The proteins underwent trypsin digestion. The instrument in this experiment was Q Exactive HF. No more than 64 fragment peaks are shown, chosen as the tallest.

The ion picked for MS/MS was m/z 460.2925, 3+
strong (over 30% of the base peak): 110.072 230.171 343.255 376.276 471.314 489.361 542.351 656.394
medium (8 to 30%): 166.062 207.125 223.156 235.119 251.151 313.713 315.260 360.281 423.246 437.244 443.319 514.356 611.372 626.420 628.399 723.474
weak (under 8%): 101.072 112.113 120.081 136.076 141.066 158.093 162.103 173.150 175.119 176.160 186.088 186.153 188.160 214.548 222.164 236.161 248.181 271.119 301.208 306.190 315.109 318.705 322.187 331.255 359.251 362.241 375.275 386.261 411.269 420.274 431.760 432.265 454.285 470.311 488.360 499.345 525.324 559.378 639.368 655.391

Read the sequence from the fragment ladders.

The precursor ion at m/z 460.2925 carries charge 3+, so its neutral mass is 1377.856 Da.

y ladder, starting at 19.018 for water plus a proton, read from the C-terminus:
y1 376.276: +357.258 = K(+229.16)
y2 489.361: +113.085 = L/I
y3 626.420: +137.059 = H
y4 723.474: +97.054 = P
Gap between the last y ion and the whole peptide (MH+): 655.39 = an open gap

We read the b series from the N-terminus, starting from a proton (1.007):
b1 343.255: +342.248 = L/I with the terminal +229.16
b2 471.314: +128.059 = Q
b3 542.351: +71.037 = A
b4 656.394: +114.043 = N

Peptide: (tmt)-LQANPHLK(tmt) | calculated mass: 1377.850 Da. The steps do not tell L from I, so the letters chosen there are not shown by the ladders.

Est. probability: 99%
Annotation:
101.072 Imm-Q
110.072 Imm-H
158.093 int AN-CO
186.088 int AN
207.125 int PH-CO
223.156 int HL-CO
230.171 whole tag
235.119 int PH
251.151 int HL
313.713 y3²⁺
315.260 a1
343.255 b1
359.251 y1-NH3
362.241 y4²⁺
376.276 y1
437.244 b6-NH3²⁺
443.319 a2
454.285 precursor-H2O³⁺
471.314 b2
489.361 y2
514.356 a3
525.324 b3-NH3
542.351 b3
626.420 y3
628.399 a4
639.368 b4-NH3
656.394 b4
723.474 y4